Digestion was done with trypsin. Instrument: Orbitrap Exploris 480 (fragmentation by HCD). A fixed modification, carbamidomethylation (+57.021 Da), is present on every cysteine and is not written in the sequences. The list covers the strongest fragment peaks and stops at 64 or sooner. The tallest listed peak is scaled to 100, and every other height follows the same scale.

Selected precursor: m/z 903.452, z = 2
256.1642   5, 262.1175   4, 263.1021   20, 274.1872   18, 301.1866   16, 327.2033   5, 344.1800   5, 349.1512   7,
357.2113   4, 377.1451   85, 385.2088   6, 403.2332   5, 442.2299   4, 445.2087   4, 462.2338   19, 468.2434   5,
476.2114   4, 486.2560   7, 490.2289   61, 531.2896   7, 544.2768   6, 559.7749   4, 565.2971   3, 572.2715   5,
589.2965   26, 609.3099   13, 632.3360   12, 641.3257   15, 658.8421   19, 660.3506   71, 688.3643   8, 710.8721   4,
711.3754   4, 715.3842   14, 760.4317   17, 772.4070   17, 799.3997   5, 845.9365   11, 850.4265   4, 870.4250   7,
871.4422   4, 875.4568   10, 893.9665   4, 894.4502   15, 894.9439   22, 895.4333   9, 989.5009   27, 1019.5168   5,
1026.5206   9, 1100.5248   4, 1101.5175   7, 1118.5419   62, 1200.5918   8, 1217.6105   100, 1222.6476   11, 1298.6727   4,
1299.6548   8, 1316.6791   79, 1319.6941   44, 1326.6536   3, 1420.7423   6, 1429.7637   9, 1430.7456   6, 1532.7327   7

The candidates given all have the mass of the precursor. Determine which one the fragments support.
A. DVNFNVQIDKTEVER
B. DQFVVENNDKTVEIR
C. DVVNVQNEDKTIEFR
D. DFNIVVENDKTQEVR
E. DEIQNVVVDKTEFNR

Answer: D
Compare the matched b and y ions: 3 for A, 7 for B, 1 for C, 23 for D and 1 for E.

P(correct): 99%
Fragment matches: 262.1175 [int. FN], 263.1021 [b2], 274.1872 [y2], 327.2033 [int. NIV], 349.1512 [a3], 377.1451 [b3], 403.2332 [y3], 442.2299 [int. VVEN], 462.2338 [a4], 490.2289 [b4], 531.2896 [y4], 559.7749 [y9^2], 572.2715 [b5-17], 589.2965 [b5], 609.3099 [y10^2], 632.3360 [y5], 658.8421 [y11^2], 688.3643 [b6], 715.3842 [y12^2], 760.4317 [y6], 772.4070 [y13^2], 799.3997 [b7-18], 845.9365 [y14^2], 875.4568 [y7], 894.4502 [p-18^2], 894.9439 [p-17^2], 989.5009 [y8], 1100.5248 [y9-18], 1101.5175 [y9-17], 1118.5419 [y9], 1200.5918 [y10-17], 1217.6105 [y10], 1298.6727 [y11-18], 1299.6548 [y11-17], 1316.6791 [y11], 1429.7637 [y12], 1532.7327 [b13]
Looks chimeric with: AALETPPVGVAGTPGGEPGK, 2+, precursor 902.97. Ions: 256.1642 [b3], 301.1866 [y3], 385.2088 [b4], 486.2560 [b5], 641.3257 [y7], 870.4250 [y10], 1026.5206 [y12], 1222.6476 [y14], 1319.6941 [y15], 1420.7423 [y16]